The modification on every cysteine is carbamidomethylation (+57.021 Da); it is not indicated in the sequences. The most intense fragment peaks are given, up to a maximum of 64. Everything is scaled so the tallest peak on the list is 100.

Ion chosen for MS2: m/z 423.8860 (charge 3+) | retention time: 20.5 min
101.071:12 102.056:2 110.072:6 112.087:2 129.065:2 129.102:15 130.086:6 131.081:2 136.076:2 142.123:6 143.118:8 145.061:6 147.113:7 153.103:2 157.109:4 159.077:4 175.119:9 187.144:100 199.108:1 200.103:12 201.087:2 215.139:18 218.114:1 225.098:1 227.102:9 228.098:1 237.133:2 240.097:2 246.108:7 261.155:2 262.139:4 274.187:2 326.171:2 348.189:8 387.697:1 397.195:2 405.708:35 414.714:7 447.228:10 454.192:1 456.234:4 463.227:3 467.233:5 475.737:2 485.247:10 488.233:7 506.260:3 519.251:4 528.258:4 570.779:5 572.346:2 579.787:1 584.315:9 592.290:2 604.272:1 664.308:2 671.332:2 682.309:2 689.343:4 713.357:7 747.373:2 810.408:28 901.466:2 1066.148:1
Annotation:
147.113: y1
261.155: y2
131.081: y2^2
348.189: y3
485.247: y4
584.315: y5
713.357: y6
810.408: y7
405.708: y7^2
456.234: y8^2
528.258: y10^2
215.139: b2
129.102: y1-H2O
130.086: y1-NH3
467.233: y4-H2O
397.195: y7-NH3^2
447.228: y8-H2O^2
475.737: y9-H2O^2
519.251: y10-H2O^2
187.144: a2
145.061: internal SG
159.077: internal GT
199.108: internal TP
225.098: internal HS
227.102: internal PE
228.098: internal SGT-H2O
237.133: internal VH
246.108: internal SGT
326.171: internal PEV
463.227: internal PEVH
664.308: internal PEVHSN
102.056: imm E
110.072: imm H
Possible peptides: {"TLSGTPEVHSNK": "99%"}
Formula: C53H88N16O20 | Theoretical neutral mass: 1268.6361 Da | Explained intensity: 74% | Cleavages seen: 9 of 11 | Species: Homo sapiens | Order taken from the database: T1-L2, S3-G4

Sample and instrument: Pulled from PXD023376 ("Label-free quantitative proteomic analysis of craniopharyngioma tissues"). The sample analysed here came from Homo sapiens. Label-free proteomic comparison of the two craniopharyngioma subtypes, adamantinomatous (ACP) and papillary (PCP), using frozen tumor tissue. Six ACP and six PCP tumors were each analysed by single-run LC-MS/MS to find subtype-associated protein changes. Recorded for this sample: material: tumor tissue; clinical group: adamantinomatous craniopharyngioma. enzyme=trypsin. Spectra from Q Exactive Plus, fragmentation method HCD.